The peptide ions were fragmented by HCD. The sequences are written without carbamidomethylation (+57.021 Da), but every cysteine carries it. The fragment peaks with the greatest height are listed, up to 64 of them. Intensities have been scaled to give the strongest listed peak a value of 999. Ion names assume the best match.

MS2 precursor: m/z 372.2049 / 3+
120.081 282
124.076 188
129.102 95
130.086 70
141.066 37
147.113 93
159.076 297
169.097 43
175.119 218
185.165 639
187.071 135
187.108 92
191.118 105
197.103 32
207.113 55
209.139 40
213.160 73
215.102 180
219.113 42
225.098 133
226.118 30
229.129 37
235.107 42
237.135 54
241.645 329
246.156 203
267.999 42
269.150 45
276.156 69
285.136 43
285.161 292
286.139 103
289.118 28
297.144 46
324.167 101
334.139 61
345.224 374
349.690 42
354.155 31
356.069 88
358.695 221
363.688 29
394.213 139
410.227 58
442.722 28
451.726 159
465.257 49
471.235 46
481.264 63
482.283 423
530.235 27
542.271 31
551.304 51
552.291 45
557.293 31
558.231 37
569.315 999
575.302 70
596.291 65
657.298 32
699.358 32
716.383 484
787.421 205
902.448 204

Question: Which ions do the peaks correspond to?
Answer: y5 = 569.315 | a2 = 185.165 | y6 = 716.383 | y4 = 482.283 | y3 = 345.224 | y4^2 = 241.645 | internal DA-CO = 159.076 | y5^2 = 285.161 | imm F = 120.081 | y6^2 = 358.695 | y1 = 175.119 | y7 = 787.421 | y8 = 902.448 | y2 = 246.156 | internal VD = 215.102 | y8^2 = 451.726 | y7^2 = 394.213 | internal DA = 187.071 | internal SH = 225.098 | internal AF-CO = 191.118 | internal VDA = 286.139 | internal SHV = 324.167 | internal VD-CO = 187.108 | b2 = 213.160 | y5-H2O^2 = 276.156 | internal DAF = 334.139 | internal FS-CO = 207.113 | internal HV = 237.135 | y5-H2O = 551.304 | y4-NH3 = 465.257 | internal FSHV = 471.235 | y5-NH3 = 552.291 | internal AF = 219.113 | internal FS = 235.107 | y6-H2O^2 = 349.690 | internal HV-CO = 209.139 | y2-NH3 = 229.129 | y6-NH3 = 699.358 | internal SH-CO = 197.103 | y8-H2O^2 = 442.722

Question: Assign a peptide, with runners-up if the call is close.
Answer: {"LVDAFSHVAR": 0.99}